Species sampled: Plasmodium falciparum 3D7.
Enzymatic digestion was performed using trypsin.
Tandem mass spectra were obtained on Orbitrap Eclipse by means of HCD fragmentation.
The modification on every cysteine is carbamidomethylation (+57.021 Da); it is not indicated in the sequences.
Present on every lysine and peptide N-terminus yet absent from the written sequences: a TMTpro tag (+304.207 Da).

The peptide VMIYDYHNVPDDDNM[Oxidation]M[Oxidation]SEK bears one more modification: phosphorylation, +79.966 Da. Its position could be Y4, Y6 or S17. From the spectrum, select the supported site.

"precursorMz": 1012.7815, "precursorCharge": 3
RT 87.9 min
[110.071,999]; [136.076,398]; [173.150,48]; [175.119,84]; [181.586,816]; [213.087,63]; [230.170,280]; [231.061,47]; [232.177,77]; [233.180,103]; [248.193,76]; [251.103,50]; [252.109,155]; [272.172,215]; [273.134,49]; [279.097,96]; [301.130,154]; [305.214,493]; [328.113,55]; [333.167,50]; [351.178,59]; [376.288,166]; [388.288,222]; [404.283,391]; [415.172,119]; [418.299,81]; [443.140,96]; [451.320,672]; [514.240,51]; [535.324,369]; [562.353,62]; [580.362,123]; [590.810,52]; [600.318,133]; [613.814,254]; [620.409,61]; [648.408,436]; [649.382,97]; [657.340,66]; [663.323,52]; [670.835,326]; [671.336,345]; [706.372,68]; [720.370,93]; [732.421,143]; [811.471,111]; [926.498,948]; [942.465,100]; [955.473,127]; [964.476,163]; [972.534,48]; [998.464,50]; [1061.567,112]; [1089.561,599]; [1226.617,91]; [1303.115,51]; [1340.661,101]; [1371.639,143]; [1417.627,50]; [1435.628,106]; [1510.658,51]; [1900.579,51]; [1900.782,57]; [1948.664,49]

The site turns out to be S17: VMIYDYHNVPDDDNM[Oxidation]M[Oxidation]S[Phospho]EK. Localization to S17 is in line with b7++ at 613.814, b8++ at 670.835 and b6 at 1089.561; localization to Y6 is not. S17 accounts for b8++ at 670.835, b5 at 926.498 and b6 at 1089.561, which Y4 cannot do.

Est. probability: 0.99
Interpreted peaks: immonium H = 110.071, immonium Y = 136.076, int(PD) = 213.087, int(DD) = 231.061, int(YD-CO) = 251.103, int(HN) = 252.109, int(YH-CO) = 273.134, int(YD) = 279.097, int(YH) = 301.130, whole tag = 305.214, int(PDD) = 328.113, int(HNV) = 351.178, a1 = 376.288, b1 = 404.283, int(YHN) = 415.172, int(PDDD) = 443.140, y1 = 451.320, int(YHNV) = 514.240, b2 = 535.324, y2-H2O = 562.353, y2 = 580.362, b7++ = 613.814, a3 = 620.409, b3 = 648.408, y3-H3PO4 = 649.382, b8++ = 670.835, b8++ iso1 = 671.336, b9++ = 720.370, b4 = 811.471, b5 = 926.498, b14++ = 998.464, a6 = 1061.567, b6 = 1089.561, b7 = 1226.617, b8 = 1340.661